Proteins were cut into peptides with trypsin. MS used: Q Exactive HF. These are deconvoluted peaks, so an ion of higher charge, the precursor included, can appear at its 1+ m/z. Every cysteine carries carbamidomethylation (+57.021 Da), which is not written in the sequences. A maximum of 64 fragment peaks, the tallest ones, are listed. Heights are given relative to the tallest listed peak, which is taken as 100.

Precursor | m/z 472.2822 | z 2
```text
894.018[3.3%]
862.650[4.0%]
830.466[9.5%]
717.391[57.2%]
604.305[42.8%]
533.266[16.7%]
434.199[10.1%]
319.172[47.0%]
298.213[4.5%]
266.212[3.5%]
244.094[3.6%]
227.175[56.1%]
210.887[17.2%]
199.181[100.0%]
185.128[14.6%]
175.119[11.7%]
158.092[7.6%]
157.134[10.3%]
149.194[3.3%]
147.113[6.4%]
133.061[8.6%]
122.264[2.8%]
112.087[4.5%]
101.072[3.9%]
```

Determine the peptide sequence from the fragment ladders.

The precursor m/z of 472.2822 at charge 2+ translates to a neutral mass of 942.550 Da.

y-ion series, C-terminus onward, starting at 19.018 (water plus a proton):
y1 175.119: +156.101 = R
y3 319.172: +144.053 = possibly G + S (order not shown)
y4 434.199: +115.027 = D
y5 533.266: +99.067 = V
y6 604.305: +71.039 = A
y7 717.391: +113.086 = L/I
y8 830.466: +113.075 = L/I
Mass difference, last y ion to MH+: 113.09 = L/I

So far the sequence reads LLLAVD<144.053>R, with masses in place of the unread parts. L stands for leucine or isoleucine, which have the same mass.

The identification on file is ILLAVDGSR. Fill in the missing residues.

The gap of 144.053 is GS, calculated 144.053.
Total: 942.550 Da calculated, 942.550 Da from the precursor.

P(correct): 99%
Identified fragments:
- y1, 175.12
- y3, 319.17
- y4, 434.20
- y5, 533.27
- y6, 604.31
- y7, 717.39
- y8, 830.47
- b2, 227.18
- y1-NH3, 158.09
- a2, 199.18
- internal LA-CO, 157.13
- internal LA, 185.13
- internal LLA, 298.21
- imm R-NH3, 112.09